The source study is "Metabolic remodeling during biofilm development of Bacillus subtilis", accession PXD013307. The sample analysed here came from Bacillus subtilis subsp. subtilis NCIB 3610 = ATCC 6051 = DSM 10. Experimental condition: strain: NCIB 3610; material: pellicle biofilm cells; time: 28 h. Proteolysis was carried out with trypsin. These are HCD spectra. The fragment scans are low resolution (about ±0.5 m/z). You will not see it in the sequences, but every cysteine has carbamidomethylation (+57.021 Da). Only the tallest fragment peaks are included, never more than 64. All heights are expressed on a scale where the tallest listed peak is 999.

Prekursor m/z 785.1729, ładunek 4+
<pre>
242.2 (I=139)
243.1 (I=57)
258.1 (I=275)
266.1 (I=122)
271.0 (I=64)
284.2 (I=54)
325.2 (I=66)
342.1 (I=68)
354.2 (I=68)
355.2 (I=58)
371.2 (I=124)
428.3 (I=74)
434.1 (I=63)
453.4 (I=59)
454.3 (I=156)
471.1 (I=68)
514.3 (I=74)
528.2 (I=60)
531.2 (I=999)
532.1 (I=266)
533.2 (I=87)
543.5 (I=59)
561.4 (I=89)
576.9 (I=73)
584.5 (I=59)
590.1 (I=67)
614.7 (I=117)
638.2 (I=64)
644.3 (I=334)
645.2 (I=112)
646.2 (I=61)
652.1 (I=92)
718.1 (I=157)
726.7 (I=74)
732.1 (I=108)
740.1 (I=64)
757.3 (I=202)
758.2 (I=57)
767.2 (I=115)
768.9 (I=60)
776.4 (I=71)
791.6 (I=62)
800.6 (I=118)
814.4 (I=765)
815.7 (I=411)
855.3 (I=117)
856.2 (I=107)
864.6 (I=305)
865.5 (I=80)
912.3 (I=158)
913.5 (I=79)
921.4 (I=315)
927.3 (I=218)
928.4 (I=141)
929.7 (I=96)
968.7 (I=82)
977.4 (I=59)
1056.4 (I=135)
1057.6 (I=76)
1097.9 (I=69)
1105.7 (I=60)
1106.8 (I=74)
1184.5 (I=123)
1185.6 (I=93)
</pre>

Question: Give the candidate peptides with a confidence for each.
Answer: QAAAEGKPVLGVCNGFQILQELGLLPGAMR, 99%

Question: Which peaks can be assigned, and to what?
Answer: 266.1 y(5)(2+); 271.0 b(3); 342.1 b(4); 434.1 y(4); 471.1 b(5); 528.2 b(6); 531.2 y(5); 532.1 y(5) isotope; 561.4 b(12)(2+); 638.2 b(7)-H2O; 644.3 y(6); 645.2 y(6) isotope; 757.3 y(7); 758.2 y(7) isotope; 800.6 b(16)(2+); 814.4 y(8); 855.3 b(17)-H2O(2+); 864.6 b(17)(2+); 921.4 b(18)(2+); 927.3 y(9); 928.4 y(9) isotope; 977.4 b(19)(2+); 1056.4 y(10); 1057.6 y(10) isotope; 1184.5 y(11); 1185.6 y(11) isotope

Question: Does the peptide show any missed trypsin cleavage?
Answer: The peptide contains none.

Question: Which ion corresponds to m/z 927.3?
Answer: The peak at m/z 927.3 is the ion y(9), which here means the last 9 residues (LGLLPGAMR), charge 1+.

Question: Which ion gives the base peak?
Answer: m/z 531.2 represents y(5), namely the last 5 residues (PGAMR), charge 1+.

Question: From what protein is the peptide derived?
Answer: Phosphoribosylformylglycinamidine synthase subunit PurQ (purQ, P12041), residues 74 to 103.